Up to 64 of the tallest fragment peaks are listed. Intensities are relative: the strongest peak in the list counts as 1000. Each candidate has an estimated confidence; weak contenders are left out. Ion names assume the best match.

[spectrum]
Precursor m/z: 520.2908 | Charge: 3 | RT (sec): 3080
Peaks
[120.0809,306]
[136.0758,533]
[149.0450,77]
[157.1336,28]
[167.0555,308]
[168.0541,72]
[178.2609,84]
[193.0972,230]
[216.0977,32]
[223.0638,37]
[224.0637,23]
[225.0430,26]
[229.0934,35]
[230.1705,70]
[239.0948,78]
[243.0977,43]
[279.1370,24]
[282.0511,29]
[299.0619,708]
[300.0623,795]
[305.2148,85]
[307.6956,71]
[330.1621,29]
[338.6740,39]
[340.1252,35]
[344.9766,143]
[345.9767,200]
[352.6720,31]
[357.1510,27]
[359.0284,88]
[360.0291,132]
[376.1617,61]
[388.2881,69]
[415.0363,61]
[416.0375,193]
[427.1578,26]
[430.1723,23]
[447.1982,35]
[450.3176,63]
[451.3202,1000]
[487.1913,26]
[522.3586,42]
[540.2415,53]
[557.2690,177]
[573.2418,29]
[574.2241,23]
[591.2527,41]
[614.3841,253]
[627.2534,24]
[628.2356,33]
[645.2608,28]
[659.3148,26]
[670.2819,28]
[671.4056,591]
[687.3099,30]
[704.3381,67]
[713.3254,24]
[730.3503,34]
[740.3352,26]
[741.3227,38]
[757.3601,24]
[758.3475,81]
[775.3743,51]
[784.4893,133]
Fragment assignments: 451.3202 is y1 | 614.3841 is y2 | 307.6956 is y2++ | 671.4056 is y3 | 784.4893 is y4 | 557.2690 is b5 | 704.3381 is b6 | 775.3743 is b7 | 540.2415 is b5-NH3 | 687.3099 is b6-NH3 | 757.3601 is b7-H2O | 758.3475 is b7-NH3 | 216.0977 is SQ internal | 229.0934 is NN internal | 357.1510 is QNN internal | 376.1617 is NNF internal | 447.1982 is NNFA internal | 120.0809 is imm. F | 136.0758 is imm. Y | 305.2148 is intact tag
Suggested sequence: LSQNNFALGYK(tmtpro)
Estimated confidence: 0.99
Mods: a TMTpro tag on K11; Calculated mass: 1557.8476 Da; Error: +1.9 ppm; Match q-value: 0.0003; Species: Mus musculus

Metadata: Taxonomy: Mus musculus. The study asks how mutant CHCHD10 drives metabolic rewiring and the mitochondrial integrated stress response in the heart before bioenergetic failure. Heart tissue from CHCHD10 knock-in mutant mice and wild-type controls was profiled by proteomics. Sample conditions: material: heart. Peptides were generated by digestion with trypsin. Instrument: Orbitrap Fusion Lumos, HCD.